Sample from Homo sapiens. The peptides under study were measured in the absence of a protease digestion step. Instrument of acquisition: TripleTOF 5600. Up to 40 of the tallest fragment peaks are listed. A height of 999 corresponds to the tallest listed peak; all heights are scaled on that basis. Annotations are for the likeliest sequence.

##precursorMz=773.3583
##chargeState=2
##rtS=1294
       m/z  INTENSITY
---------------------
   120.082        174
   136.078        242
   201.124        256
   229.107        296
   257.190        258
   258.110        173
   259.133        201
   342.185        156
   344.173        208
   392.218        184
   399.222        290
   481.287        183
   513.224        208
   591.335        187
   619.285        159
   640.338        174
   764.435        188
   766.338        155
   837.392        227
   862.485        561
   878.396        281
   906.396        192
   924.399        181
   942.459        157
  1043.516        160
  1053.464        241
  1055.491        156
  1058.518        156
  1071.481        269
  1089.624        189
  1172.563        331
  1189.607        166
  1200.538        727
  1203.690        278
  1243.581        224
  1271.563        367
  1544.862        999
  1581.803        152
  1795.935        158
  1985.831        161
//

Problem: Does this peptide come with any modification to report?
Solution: The answer is no.

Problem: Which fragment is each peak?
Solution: 619.285 b5, 766.338 b6 +F, 837.392 b7 +A, 924.399 b8 +S, 1071.481 b9 +F, 1200.538 b10 +E, 1271.563 b11 +A, 258.110 y3-NH3, 906.396 b8-H2O, 1053.464 b9-H2O, 1243.581 a11, 120.082 immonium F

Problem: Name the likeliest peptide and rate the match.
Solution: {"EEFGRFASFEAQGA": "almost certain"}

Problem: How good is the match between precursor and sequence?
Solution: Theory gives m/z 773.3521; the error is then +8.1 ppm.

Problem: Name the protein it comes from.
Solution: HLA class II histocompatibility antigen, DR alpha chain (HLA-DRA, P01903), residues 71 to 84.

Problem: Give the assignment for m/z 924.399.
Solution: The annotation at m/z 924.399 is b8, which stands for the first 8 residues (EEFGRFAS), charge 1+.

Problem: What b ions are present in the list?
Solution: b5, b6, b7, b8, b9, b10 and b11.